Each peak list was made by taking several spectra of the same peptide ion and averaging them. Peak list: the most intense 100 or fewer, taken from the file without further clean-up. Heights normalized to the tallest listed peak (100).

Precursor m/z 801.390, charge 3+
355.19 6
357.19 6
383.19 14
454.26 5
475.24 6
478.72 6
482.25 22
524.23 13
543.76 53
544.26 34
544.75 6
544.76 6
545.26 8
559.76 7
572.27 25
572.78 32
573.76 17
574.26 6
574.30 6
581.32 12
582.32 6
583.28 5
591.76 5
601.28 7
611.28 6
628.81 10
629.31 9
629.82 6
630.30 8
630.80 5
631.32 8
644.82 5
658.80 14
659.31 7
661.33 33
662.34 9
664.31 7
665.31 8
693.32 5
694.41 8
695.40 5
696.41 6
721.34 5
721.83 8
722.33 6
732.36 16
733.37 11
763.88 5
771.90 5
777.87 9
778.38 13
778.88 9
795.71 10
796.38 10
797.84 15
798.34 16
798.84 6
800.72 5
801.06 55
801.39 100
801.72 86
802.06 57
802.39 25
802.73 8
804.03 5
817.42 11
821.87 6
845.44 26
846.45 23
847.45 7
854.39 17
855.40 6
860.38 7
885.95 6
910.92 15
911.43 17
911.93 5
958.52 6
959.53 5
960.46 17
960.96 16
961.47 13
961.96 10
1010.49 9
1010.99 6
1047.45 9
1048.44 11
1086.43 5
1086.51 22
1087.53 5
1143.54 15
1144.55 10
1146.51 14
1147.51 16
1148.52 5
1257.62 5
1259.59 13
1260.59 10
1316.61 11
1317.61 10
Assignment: ETATAHYC[+57.0215]LVLGPGDGVSVWNR (firm, 99%)
Monoisotopic mass: 2401.1485 Da; Stretches of unproven order: E1-H6, Y7-L9, P13-D15, W20-R22
Annotated peaks:
  475.24 y3
  524.23 b9(2+)
  543.76 y10(2+)
  544.26 y10(2+) M+1
  544.76 y10(2+) M+2
  545.26 y10(2+) M+3
  572.27 y11(2+)
  572.78 y11(2+) M+1
  573.76 b10(2+)
  574.26 b10(2+) M+1
  574.30 y4
  583.28 a6
  611.28 b6
  628.81 y12(2+)
  629.31 y12(2+) M+1
  629.82 y12(2+) M+2
  630.30 b11(2+)
  630.80 b11(2+) M+1
  658.80 b12(2+)
  659.31 b12(2+) M+1
  661.33 y5
  662.34 y5 M+1
  795.71 parent-NH3(3+)
  801.39 parent(3+)
  801.72 parent(3+) M+1
  802.06 parent(3+) M+2
  802.39 parent(3+) M+3
  817.42 y7
  821.87 b16(2+)
  1047.45 b9
  1086.51 y10
  1087.53 y10 M+1
  1143.54 y11
  1144.55 y11 M+1
  1146.51 b10
  1147.51 b10 M+1
  1148.52 b10 M+2
  1259.59 b11
  1260.59 b11 M+1
  1316.61 b12
  1317.61 b12 M+1

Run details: Organism(s): Zea mays. Spectra were acquired by CID fragmentation.